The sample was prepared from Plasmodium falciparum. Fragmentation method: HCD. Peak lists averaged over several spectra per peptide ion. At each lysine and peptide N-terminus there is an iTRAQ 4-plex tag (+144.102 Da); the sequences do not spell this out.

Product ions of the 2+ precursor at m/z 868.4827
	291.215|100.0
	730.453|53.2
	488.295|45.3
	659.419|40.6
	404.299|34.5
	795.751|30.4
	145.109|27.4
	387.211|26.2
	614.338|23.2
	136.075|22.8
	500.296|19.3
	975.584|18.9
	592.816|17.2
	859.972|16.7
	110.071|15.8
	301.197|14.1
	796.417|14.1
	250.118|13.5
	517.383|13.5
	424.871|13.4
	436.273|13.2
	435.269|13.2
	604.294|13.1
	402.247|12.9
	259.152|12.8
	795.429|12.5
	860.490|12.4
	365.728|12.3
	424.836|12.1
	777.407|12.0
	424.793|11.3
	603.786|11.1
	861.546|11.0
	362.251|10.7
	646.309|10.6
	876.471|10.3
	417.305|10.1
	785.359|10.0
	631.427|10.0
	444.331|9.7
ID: NQINYVDNNLLK - 0.99
Mods: only the fixed ones; Theoretical neutral mass: 1734.9508 Da; Organism: Plasmodium falciparum
Peak labels: imm Y 136.075, cleaved tag 145.109, b1 259.152, y1 291.215, b2 387.211, y2 404.299, b3 500.296, y3 517.383, b4 614.338, y4 631.427, b5 777.407, parent-NH3++ 859.972, y6 860.490, b6 876.471